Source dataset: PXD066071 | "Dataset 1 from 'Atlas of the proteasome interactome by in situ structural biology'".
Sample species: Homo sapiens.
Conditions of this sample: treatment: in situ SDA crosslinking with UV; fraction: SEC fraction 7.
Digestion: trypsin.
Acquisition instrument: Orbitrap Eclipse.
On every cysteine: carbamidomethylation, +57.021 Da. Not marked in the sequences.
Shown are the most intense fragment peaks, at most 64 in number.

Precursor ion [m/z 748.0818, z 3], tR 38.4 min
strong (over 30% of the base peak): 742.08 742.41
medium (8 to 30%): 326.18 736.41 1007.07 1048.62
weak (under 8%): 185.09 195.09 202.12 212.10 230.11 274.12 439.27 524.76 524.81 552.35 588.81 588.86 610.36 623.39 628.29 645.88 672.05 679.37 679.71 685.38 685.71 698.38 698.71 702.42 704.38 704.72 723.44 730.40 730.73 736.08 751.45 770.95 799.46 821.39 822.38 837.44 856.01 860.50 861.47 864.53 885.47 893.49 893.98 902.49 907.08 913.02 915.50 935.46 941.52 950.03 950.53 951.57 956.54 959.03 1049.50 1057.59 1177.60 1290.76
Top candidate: QTTSNLGHLNKPSIQALIHGL
Certainty: 99%
Also possible: none found
Modifications: none
Calculated monoisotopic mass: 2241.2230 Da
Error: +0.3 ppm
Intensity explained: 84%
Cleavages seen: 18 of 20
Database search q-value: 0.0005
Organism: Homo sapiens
Neutral mass: 2241.224 Da
Termini: one end was not made by the enzyme
Residues the ladder does not order: H19-L21
Assignments: 185.09: internal-PS, 195.09: internal-GH, 202.12: a2, 212.10: b2-H2O, 230.11: b2, 326.18: y3, 439.27: y4, 524.76: b10-H2O^2, 524.81: y10^2, 552.35: y5, 588.81: b11-H2O^2, 588.86: y11^2, 610.36: internal-PSIQAL, 623.39: y6, 628.29: b6-NH3, 645.88: y12^2, 702.42: y13^2, 742.08: precursor-H2O^3, 742.41: precursor-NH3^3, 751.45: y7, 770.95: y14^2, 799.46: y15^2, 821.39: b8-H2O, 822.38: b8-NH3, 837.44: b16-NH3^2, 856.01: y16^2, 864.53: y8, 893.49: b17-H2O^2, 893.98: b17-NH3^2, 902.49: b17^2, 913.02: y17^2, 935.46: b9-NH3, 950.03: b18-H2O^2, 950.53: b18-NH3^2, 951.57: y9, 956.54: y18^2, 959.03: b18^2, 1007.07: y19^2, 1048.62: y10, 1049.50: b10-NH3, 1057.59: y20^2, 1177.60: b11-NH3, 1290.76: y12